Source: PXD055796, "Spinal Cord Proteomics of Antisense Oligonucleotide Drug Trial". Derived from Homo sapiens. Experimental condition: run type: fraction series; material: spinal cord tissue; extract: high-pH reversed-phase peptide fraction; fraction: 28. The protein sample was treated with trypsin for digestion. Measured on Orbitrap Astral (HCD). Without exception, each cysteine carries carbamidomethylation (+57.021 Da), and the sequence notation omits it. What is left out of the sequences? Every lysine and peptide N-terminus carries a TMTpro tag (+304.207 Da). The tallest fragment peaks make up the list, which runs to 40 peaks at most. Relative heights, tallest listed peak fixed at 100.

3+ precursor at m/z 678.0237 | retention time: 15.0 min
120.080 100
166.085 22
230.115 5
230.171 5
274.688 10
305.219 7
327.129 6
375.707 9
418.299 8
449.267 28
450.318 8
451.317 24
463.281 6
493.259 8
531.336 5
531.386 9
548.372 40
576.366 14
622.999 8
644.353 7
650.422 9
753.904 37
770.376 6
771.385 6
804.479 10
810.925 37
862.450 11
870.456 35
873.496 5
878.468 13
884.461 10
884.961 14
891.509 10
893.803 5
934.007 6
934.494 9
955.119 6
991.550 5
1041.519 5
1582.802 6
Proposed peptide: SGPFGQIFRPDNFVF (prob. 0.99)
Mods: only the fixed ones
Elemental formula: C91[13C]7H139N21[15N]2O24
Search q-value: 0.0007
Observed mass: 2031.049 Da
Order not fixed by the main ion series: S1-G2, P3-Q6, F8-D11
Assigned peaks: 120.080 = immonium F | 166.085 = y1 | 327.129 = internal PDN | 449.267 = b2 | 753.904 = b11^2+ | 810.925 = b12^2+ | 878.468 = b6 | 884.461 = b13^2+ | 884.961 = b13^2+ isotope | 991.550 = b7 | 1041.519 = y8